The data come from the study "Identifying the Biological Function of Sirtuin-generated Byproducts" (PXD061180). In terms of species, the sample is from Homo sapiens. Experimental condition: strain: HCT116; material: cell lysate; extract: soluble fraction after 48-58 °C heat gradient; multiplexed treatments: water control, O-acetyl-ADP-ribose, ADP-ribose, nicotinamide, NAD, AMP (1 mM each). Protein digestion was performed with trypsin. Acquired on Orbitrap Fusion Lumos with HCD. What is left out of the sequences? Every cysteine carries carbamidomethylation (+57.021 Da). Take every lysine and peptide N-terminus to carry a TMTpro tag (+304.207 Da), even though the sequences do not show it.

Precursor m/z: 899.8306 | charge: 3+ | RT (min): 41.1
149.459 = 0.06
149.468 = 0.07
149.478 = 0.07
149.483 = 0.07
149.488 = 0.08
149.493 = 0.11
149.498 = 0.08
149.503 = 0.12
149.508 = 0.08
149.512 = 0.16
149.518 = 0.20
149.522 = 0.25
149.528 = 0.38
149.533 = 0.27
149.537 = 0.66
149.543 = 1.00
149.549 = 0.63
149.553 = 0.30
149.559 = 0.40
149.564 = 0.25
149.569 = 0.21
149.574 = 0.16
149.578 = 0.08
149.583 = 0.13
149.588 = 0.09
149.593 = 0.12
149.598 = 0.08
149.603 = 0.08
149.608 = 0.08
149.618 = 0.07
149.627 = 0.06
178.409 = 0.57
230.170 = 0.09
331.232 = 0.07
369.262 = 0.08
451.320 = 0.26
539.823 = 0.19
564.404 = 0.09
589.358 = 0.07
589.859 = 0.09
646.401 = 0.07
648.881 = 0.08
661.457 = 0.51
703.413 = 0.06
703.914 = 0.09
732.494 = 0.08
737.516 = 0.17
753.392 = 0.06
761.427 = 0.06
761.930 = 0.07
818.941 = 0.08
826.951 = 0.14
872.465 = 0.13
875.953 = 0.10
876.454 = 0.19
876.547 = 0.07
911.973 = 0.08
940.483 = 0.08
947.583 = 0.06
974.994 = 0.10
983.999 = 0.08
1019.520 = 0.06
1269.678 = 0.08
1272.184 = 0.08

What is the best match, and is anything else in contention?
KPEDVLDDDDAGSAPLK (very strong)

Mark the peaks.
451.32: y1, 564.40: y2, 661.46: y3, 331.23: y3^2, 732.49: y4, 876.55: y6, 947.58: y7, 737.52: b1, 369.26: b1^2, 539.82: b4^2, 589.36: b5^2, 703.41: b7^2, 875.95: b10^2, 974.99: b13-NH3^2, 589.86: b5^2 13C, 703.91: b7^2 13C, 876.45: b10^2 13C

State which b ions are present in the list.
b1, b4, b5, b7 and b10.